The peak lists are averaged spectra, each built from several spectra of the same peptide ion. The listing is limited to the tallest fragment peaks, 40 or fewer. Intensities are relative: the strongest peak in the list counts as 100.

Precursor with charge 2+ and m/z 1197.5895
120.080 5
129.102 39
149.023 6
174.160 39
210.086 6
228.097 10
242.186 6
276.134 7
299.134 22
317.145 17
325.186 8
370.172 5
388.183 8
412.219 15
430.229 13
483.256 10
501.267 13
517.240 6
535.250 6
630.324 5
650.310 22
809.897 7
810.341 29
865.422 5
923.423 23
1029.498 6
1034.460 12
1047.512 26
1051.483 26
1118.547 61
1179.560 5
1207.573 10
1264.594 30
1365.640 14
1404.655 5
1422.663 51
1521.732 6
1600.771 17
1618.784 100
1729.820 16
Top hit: ASSAIAFQPVGTGGVQLC[+57.0215]GGGSTGSK, 99%
Molecular formula: C100H164N30O36S | Monoisotopic mass: 2393.1645 Da | Residues whose order the peaks leave open: A1-S2, S3-A4, F7-Q8, G14-V15, G19-K26
Matched peaks:
| m/z | ion |
|---|---|
| 1618.784 | y18 |
| 1118.547 | y24^2+ |
| 1422.663 | y16 |
| 129.102 | y1-H2O |
| 1264.594 | y14 |
| 810.341 | y9 |
| 1051.483 | y11 |
| 923.423 | y10 |
| 299.134 | b4-H2O |
| 650.310 | y8 |
| 317.145 | b4 |
| 1600.771 | y18-H2O |
| 1729.820 | y19-NH3 |
| 412.219 | b5-H2O |
| 1365.640 | y15 |
| 501.267 | b6 |
| 430.229 | b5 |
| 1034.460 | y11-NH3 |
| 228.097 | b3-H2O |
| 1207.573 | y13 |
| 483.256 | b6-H2O |
| 325.186 | int. QPV |
| 276.134 | int. FQ |
| 809.897 | y18^2+ |
| 1521.732 | y17 |
| 630.324 | b7-H2O |
| 1404.655 | y16-H2O |
| 120.080 | F immonium |

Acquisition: Taxon: Homo sapiens. Peptide fragmentation: HCD.